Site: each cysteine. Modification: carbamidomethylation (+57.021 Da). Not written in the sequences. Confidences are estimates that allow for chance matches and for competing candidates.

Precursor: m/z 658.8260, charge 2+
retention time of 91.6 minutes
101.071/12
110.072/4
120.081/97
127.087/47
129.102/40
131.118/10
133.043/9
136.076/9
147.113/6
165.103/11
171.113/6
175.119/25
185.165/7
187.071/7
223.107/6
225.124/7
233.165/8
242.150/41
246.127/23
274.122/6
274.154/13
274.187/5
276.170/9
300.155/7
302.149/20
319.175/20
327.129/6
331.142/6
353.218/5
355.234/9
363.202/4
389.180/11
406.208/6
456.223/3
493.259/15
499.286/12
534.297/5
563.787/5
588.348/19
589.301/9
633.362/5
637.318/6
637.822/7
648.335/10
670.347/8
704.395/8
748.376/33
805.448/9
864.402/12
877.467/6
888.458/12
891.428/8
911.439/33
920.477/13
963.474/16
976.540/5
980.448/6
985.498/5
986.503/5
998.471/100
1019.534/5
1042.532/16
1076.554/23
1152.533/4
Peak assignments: 120.081 [F immonium] | 133.043 [C(cam) immonium] | 136.076 [Y immonium] | 175.119 [y(1)] | 274.187 [y(2)] | 302.149 [b(2)-17] | 319.175 [b(2)] | 389.180 [b(3)-17] | 406.208 [b(3)] | 456.223 [y(7)^2] | 563.787 [y(9)^2] | 588.348 [y(5)] | 748.376 [y(6)] | 911.439 [y(7)] | 998.471 [y(8)]
Match: (carb)-FKSYCSNLVR, probability 99%
Mods: carbamylation on the N-terminus; Protein: FACT complex subunit SPT16 (SUPT16H, Q9Y5B9); Location: 279-288; Precursor neutral mass: 1315.637 Da; Residues the ladder does not order: S6-L8

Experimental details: Species of origin: Homo sapiens. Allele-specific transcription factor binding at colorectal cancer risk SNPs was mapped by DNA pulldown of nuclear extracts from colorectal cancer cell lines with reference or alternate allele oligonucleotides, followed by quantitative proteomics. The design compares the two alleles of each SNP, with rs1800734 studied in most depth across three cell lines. Sample details: strain: LoVo. Proteins were subjected to digestion with trypsin. The method of fragmentation was HCD.